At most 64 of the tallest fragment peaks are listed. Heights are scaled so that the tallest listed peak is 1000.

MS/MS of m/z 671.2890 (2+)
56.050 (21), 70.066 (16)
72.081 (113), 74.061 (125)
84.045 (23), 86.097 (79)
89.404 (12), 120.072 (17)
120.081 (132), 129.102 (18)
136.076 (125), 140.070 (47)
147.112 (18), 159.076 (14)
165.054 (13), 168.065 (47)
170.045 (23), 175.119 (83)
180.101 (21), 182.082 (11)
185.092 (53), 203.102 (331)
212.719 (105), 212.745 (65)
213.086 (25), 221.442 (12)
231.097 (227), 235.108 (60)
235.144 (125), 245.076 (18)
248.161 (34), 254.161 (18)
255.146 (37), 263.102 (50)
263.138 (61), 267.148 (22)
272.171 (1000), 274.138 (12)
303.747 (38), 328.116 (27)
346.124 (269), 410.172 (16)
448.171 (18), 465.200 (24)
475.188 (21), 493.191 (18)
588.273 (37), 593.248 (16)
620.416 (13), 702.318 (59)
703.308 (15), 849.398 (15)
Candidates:
1. TEDFFNSNDPR 0.99
Matched intensity: 68% | Cleavages seen: 7 of 10 | Source protein: ATPase component (GlnQ) (FTRO_0041370, A0A3F3H1J5) | Observed mass: 1340.563 Da
Fragment ions: 272.171 -> y2; 203.102 -> a2; 346.124 -> b3; 231.097 -> b2; 120.081 -> Imm-F; 74.061 -> a1; 175.119 -> y1; 235.108 -> int. DF-CO; 702.318 -> y6; 263.102 -> int. DF; 588.273 -> y5; 255.146 -> y2-NH3; 328.116 -> b3-H2O; 213.086 -> b2-H2O; 465.200 -> a4; 84.045 -> Imm-E-H2O; 493.191 -> b4; 254.161 -> y2-H2O; 245.076 -> int. ED; 410.172 -> int. DFF; 70.066 -> Imm-P

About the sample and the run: organism=Fructobacillus tropaeoli. Recorded for this sample: strain: CRL 2034; material: cell-free extract; medium: MRSf; time: 24 h growth; extract: size-exclusion chromatography selenium peak fraction, trypsin digest. Digested with trypsin. These are HCD spectra acquired on Q Exactive HF.